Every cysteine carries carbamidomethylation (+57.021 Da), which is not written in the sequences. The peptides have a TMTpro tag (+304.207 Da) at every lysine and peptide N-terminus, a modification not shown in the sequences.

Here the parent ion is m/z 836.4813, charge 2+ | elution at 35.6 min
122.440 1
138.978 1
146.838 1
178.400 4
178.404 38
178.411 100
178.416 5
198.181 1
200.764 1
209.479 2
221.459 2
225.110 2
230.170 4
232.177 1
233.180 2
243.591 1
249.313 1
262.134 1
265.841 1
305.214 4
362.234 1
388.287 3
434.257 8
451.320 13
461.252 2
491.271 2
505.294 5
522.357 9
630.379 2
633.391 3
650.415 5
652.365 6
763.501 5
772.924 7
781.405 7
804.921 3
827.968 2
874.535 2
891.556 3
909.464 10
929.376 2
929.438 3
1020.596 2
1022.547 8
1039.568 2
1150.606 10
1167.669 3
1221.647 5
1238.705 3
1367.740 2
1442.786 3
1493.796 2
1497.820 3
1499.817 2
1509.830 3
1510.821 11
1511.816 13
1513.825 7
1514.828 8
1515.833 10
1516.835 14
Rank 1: EAFEQLQAK
ID confidence: 99%
Other contenders: none
Mods: only the fixed ones | Precursor error: -0.5 ppm | Backbone bonds with an ion: 8 of 8 | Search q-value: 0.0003 | Source protein: Outer kinetochore KNL1 complex subunit ZWINT (ZWINT, O95229) | Organism: Homo sapiens | Measured neutral mass: 1670.948 Da | Order taken from the database: none
What each peak is: 305.21: cleaved tag, 434.26: b1, 451.32: y1, 505.29: b2, 522.36: y2, 633.39: y3-NH3, 650.42: y3, 652.37: b3, 763.50: y4, 781.41: b4, 827.97: parent-NH3++, 874.54: y5-NH3, 891.56: y5, 909.46: b5, 1020.60: y6, 1022.55: b6, 1150.61: b7, 1167.67: y7, 1221.65: b8, 1238.71: y8

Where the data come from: Taxonomy: Homo sapiens. Sample conditions: strain: HCT116; material: cell lysate; extract: soluble fraction after 48-58 °C heat gradient; multiplexed treatments: water control, O-acetyl-ADP-ribose, ADP-ribose, nicotinamide, NAD, AMP (1 mM each). The sample was digested using trypsin. Instrument and fragmentation method: Orbitrap Fusion Lumos, HCD.